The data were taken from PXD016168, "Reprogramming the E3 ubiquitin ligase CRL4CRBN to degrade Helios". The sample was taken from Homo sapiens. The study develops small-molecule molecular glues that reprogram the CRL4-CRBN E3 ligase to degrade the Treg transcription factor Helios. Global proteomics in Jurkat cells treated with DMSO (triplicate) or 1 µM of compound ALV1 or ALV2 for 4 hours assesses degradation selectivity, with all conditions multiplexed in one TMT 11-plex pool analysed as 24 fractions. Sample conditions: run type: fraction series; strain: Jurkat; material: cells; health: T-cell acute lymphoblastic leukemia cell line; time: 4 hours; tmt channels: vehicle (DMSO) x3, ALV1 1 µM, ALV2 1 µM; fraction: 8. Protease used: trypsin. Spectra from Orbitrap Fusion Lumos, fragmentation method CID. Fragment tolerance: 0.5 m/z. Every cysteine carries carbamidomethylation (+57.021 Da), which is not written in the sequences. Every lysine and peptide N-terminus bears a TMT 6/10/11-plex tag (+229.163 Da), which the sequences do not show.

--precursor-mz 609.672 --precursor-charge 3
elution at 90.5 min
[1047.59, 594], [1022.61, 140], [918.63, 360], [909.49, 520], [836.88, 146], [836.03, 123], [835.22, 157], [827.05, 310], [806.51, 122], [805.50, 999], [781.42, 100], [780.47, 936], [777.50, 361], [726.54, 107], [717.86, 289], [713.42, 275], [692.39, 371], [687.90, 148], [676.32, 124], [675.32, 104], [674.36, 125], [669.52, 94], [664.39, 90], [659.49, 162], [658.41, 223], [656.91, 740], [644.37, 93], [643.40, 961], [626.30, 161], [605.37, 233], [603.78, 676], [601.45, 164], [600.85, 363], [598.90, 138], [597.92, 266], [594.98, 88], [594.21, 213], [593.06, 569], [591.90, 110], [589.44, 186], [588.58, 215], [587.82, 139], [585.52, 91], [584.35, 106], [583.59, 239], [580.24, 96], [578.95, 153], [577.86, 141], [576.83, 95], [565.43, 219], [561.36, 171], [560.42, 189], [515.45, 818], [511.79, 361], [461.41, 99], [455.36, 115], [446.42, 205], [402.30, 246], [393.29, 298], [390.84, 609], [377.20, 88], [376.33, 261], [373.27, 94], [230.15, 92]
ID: YPDSILEHQIQVR
Probability correct: 0.99
Competing matches: none found
Formula: C79[13C]4H132N21[15N]O24 | Intensity explained: 67% | Cleavages seen: 12 of 12 | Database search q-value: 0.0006 | Organism: Homo sapiens | Neutral mass: 1825.994 Da
Marked peaks: y(3) = 402.30; y(4) = 515.45; y(5) = 643.40; y(6) = 780.47; y(6)²⁺ = 390.84; y(7) = 909.49; y(7)²⁺ = 455.36; y(8) = 1022.61; y(8)²⁺ = 511.79; y(11)²⁺ = 669.52; y(12)²⁺ = 717.86; b(1) = 393.29; b(3) = 605.37; b(4) = 692.39; b(5) = 805.50; b(6) = 918.63; b(7) = 1047.59; b(8)²⁺ = 593.06; b(9)²⁺ = 656.91; b(10)²⁺ = 713.42; b(11)²⁺ = 777.50; b(12)²⁺ = 827.05; b(4)-H2O = 674.36; a(4) = 664.39; parent-H2O³⁺ = 603.78; y(5) isotope = 644.37; y(6) isotope = 781.42; b(5) isotope = 806.51